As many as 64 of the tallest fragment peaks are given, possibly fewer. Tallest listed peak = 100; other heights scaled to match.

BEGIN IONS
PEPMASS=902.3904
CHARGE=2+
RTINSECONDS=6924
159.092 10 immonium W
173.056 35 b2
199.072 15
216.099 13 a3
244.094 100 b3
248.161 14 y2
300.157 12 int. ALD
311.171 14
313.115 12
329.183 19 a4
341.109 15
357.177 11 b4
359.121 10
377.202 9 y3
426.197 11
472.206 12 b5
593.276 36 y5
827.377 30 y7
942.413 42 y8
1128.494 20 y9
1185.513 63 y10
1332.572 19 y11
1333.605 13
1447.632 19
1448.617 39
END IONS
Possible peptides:
1. N(deam)GALDFGWDSFSEETK 98%
Modifications: deamidation on N1
Molecular formula: C80H110N18O30
Precursor error: +1.5 ppm
Share of listed intensity explained: 75%
Protein match: Fucoxanthin chlorophyll a/c protein 5 (Lhcf5, B8CEV5)
Measured neutral mass: 1802.766 Da

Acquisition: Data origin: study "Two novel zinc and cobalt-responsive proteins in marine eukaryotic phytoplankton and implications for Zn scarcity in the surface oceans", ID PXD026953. Sample details: organism: Thalassiosira pseudonana; strain: CCMP1335; material: whole cells; treatment: cobalt added (no zinc); time: log phase; medium: EDTA-buffered trace metal seawater medium. The protein sample was treated with trypsin for digestion. Measurements were performed with Q Exactive as the instrument.